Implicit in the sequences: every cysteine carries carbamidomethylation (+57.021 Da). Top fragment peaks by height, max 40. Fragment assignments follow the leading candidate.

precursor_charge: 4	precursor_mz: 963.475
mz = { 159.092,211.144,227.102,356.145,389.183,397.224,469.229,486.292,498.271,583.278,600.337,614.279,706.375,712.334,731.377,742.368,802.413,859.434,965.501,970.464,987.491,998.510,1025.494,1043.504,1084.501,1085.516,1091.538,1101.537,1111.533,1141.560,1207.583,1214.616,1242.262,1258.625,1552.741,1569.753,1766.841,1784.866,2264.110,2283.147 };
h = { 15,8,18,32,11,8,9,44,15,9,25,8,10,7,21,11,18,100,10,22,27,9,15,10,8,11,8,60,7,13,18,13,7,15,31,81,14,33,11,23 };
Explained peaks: 486.292 [y4] | 600.337 [y5] | 731.377 [y6] | 802.413 [y7] | 859.434 [y8] | 987.491 [y9] | 1101.537 [y10] | 1214.616 [y11] | 1569.753 [y14] | 1043.504 [b10] | 1258.625 [b12] | 1784.866 [b17] | 1141.560 [b21²⁺] | 970.464 [y9-NH3] | 1084.501 [y10-NH3] | 1552.741 [y14-NH3] | 1025.494 [b10-H2O] | 1766.841 [b17-H2O] | 2264.110 [b21-H2O] | 211.144 [internal PL] | 227.102 [internal PE] | 356.145 [internal PEE] | 397.224 [internal PLW] | 469.229 [internal PEEI] | 498.271 [internal PLWT] | 159.092 [W immonium]
Matches: {"SAGQENLETLKSPETQAPLWTPEEINQGAMNPLEK": "90%"}
Mods: none
Monoisotopic mass: 3849.8731 Da
Protein match: Nestin (NES, P48681)
Position in protein: 831-865
Protein's organism: Homo sapiens
Observed mass: 3849.871 Da
Residues whose order the peaks leave open: S1-L10, K11-S12, P13-A17, P18-T21, P22-E24, P32-K35

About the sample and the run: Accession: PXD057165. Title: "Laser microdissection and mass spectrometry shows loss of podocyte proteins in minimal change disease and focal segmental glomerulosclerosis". The origin of the sample is Homo sapiens. FFPE kidney sections on PEN slides, deparaffinized; glomeruli laser-microdissected; proteins extracted by heating at 98°C in Tris/zwittergent, reduced with TCEP, alkylated with iodoacetamide, digested with trypsin/LysC; label-free LC-MS/MS on Q Exactive. Conditions of this sample: material: kidney glomeruli (laser-microdissected, FFPE biopsy); clinical group: membranous nephropathy. The sample was digested using trypsin. Which instrument? Q Exactive.